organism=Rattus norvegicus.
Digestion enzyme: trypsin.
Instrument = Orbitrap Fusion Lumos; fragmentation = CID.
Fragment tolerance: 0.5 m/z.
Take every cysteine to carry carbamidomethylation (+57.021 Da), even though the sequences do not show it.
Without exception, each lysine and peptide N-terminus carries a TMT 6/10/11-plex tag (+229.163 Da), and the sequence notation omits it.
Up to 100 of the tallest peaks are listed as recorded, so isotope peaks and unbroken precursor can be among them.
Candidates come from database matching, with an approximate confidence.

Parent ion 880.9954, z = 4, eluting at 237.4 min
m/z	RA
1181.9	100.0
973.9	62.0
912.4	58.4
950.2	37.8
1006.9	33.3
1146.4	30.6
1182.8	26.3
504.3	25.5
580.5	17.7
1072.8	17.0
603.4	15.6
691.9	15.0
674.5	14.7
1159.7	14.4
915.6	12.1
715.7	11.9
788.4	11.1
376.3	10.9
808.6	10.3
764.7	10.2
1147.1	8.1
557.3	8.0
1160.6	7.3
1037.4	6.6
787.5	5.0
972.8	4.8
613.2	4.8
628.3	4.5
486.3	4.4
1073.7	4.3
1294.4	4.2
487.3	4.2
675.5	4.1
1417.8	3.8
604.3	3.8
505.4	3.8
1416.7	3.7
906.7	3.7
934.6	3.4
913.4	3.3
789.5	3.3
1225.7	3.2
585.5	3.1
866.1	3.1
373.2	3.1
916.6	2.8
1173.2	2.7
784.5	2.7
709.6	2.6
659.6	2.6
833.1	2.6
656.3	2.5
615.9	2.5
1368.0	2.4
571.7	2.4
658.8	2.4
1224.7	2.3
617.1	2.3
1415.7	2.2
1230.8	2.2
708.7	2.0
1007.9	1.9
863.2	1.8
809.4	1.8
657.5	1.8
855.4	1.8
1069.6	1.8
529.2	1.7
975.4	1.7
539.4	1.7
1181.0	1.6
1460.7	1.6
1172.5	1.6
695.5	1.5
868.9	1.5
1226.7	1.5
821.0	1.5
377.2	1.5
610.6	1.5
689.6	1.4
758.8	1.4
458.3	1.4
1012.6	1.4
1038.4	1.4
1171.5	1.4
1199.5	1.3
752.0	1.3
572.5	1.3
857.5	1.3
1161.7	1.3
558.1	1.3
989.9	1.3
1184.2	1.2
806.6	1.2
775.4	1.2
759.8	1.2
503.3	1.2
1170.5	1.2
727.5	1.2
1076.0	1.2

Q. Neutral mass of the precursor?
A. Neutral mass = 4 × (m/z − 1.00728) = 3519.952 Da.

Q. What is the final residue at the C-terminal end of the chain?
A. Lysine, i.e. K.

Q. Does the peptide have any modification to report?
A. No reportable modification.

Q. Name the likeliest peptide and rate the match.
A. AGLSLKDMDLIDVNEAFAPQFLAVQK
Estimated confidence: very high, 99%
Alternatives: none found

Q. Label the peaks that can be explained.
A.
mz,ion
376.3,y1
504.3,y2
603.4,y3
674.5,y4
787.5,y5
934.6,y6
1159.7,y8
580.5,y8²⁺
1230.8,y9
615.9,y9²⁺
808.6,b11²⁺
866.1,b12²⁺
915.6,b13²⁺
1072.8,b16²⁺
1146.4,b17²⁺
1181.9,b18²⁺
1294.4,b20²⁺
486.3,y2-H2O
585.5,y3-H2O
1416.7,y21-H2O²⁺
377.2,y1 M+1
505.4,y2 M+1
604.3,y3 M+1
675.5,y4 M+1
1160.6,y8 M+1

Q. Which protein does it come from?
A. 3-ketoacyl-CoA thiolase, mitochondrial (Acaa2, P13437), residues 307 to 332.

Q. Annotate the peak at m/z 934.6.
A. The peak at m/z 934.6 is y6: the last 6 residues (FLAVQK), charge 1+.